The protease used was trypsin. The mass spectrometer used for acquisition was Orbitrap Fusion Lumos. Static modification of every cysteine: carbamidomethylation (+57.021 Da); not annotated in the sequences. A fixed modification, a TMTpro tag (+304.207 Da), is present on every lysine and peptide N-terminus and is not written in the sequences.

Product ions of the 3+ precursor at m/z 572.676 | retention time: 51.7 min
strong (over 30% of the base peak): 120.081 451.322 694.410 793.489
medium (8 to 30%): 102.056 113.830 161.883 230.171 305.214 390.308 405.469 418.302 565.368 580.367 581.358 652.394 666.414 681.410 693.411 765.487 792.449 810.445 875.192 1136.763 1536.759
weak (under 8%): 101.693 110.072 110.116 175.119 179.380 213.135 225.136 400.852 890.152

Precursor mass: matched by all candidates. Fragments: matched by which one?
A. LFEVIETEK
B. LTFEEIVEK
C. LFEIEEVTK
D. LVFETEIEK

Option A. The counts of b and y ions that match are 8 for A, 4 for B, 4 for C and 4 for D.

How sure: firm, 99%
Assigned peaks: y1 at 451.32; y2 at 580.37; y3 at 681.41; y4 at 810.45; b1 at 418.30; b2 at 565.37; b3 at 694.41; b4 at 793.49; y4-18 at 792.45; a1 at 390.31; a3 at 666.41; a4 at 765.49; E immonium at 102.06; F immonium at 120.08; whole tag at 305.21